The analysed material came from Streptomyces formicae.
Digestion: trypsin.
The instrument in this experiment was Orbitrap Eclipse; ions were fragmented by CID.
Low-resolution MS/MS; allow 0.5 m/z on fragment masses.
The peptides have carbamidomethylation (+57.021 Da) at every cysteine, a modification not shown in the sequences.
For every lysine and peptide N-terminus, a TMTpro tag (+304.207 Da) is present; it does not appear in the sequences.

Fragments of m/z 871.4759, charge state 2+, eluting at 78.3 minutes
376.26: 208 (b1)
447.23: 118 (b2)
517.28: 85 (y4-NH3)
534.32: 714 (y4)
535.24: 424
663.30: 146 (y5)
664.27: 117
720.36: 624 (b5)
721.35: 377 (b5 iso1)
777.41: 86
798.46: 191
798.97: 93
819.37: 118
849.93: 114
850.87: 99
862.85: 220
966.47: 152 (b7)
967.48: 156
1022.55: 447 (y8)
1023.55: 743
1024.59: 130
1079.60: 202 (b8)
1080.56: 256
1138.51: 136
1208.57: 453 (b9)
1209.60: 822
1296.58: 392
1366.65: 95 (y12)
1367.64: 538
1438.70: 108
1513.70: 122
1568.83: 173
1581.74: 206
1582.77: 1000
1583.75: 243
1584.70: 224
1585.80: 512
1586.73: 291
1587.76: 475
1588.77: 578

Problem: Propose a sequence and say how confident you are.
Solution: AAGTDFVIEPYVR
Reliability: 0.99
Also possible: none

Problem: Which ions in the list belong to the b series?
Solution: b1, b2, b5, b7, b8 and b9.

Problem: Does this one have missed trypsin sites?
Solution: Zero.

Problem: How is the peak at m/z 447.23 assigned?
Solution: The identity of the m/z 447.23 peak is b2: the first 2 residues (AA), charge 1+.

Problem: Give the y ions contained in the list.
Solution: y4, y5, y8 and y12.